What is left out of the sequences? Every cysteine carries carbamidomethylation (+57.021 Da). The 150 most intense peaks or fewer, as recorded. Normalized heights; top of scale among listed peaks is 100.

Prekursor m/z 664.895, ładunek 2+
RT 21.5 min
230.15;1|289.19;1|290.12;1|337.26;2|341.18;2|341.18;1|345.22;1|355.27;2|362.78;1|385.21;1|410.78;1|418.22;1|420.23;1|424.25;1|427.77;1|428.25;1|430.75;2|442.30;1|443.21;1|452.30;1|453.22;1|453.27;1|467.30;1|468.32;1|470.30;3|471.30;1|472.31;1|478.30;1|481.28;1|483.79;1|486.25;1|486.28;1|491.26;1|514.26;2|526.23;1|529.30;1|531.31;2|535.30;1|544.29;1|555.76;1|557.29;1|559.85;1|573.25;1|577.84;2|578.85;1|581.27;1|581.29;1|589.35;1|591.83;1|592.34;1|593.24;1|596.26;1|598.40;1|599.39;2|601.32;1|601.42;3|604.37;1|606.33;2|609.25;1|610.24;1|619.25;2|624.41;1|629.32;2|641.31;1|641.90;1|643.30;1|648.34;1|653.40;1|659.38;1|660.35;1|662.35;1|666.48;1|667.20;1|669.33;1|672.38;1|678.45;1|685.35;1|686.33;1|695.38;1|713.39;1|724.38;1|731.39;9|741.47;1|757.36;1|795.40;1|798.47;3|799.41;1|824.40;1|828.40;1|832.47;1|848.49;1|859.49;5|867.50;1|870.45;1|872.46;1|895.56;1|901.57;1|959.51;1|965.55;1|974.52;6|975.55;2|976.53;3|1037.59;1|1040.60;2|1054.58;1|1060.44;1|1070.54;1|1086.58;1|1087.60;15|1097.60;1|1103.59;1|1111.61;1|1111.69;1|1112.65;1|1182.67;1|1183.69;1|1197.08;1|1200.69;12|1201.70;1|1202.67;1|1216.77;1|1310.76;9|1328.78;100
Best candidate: KIIDKAELEAAK
How sure: high
Other possibilities: none found
Modifications: none | Calculated mass: 1327.7711 Da | Intensity explained: 62% | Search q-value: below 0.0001 | Protein match: ABC transporter ATP-binding protein (CCNA_03681, A0A0H3CDR3) | Position in protein: 230-241 | Protein's organism: Caulobacter vibrioides | Observed mass: 1327.775 Da
Peaks accounted for:
mz,ion
289.19,y3
337.26,b3-H2O
355.27,b3
418.22,y4
442.30,a4
443.21,internal AELE
453.27,b4-NH3
470.30,b4
471.30,b4 M+1
531.31,y5
535.30,y10-H2O(2+)
591.83,b11(2+)
592.34,b11(2+) M+1
598.40,b5
660.35,y6
713.39,y7-H2O
731.39,y7
798.47,b7
859.49,y8
974.52,y9
1040.60,b9
1087.60,y10
1111.61,b10
1182.67,b11
1200.69,y11
1328.78,parent

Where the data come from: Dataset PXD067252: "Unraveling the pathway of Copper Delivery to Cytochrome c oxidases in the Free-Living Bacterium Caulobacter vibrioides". In terms of species, the sample is from Caulobacter vibrioides NA1000. Sample conditions: strain: NA1000; material: whole cells. Peptides were generated by digestion with trypsin. The data come from timsTOF Pro.